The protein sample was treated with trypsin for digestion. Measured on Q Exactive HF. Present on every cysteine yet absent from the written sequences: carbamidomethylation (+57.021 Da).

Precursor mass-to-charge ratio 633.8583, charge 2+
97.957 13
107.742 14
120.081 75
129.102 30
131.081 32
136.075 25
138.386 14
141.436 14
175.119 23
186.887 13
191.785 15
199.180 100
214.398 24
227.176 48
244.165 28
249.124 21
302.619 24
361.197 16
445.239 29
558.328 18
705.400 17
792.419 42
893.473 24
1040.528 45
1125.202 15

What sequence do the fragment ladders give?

Precursor: m/z 633.8583; charge: 2+; neutral mass: 1265.702 Da.

The y series goes from the C-terminus, and its starting value is water plus a proton (19.018):
y2 244.165: +225.147 = a gap that may be K + P (this step gives no order)
y4 445.239: +201.074 = a gap that may be N + S (this step gives no order)
y5 558.328: +113.089 = L/I
y6 705.400: +147.072 = F
y7 792.419: +87.019 = S
y8 893.473: +101.054 = T
y9 1040.528: +147.055 = F
Beyond the last y ion, up to the whole peptide (MH+): 226.18 = perhaps L/I + L/I

The steps fix [226.18 Da]FTSFL[201.074 Da][225.147 Da], where a mass stands for residues that they leave open. I and L are not distinguished.

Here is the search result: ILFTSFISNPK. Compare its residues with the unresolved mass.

IL weighs 226.168, for the gap of 226.18.
SN weighs 201.075, for the gap of 201.074.
PK weighs 225.148, for the gap of 225.147.
The whole peptide comes to 1265.702 Da, against 1265.702 measured.

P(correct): 99%
Peak identities:
imm. F 120.081
y_1-H2O 129.102
a_2 199.180
b_2 227.176
y_2 244.165
int FT 249.124
y_4 445.239
y_5 558.328
y_6 705.400
y_7 792.419
y_8 893.473
y_9 1040.528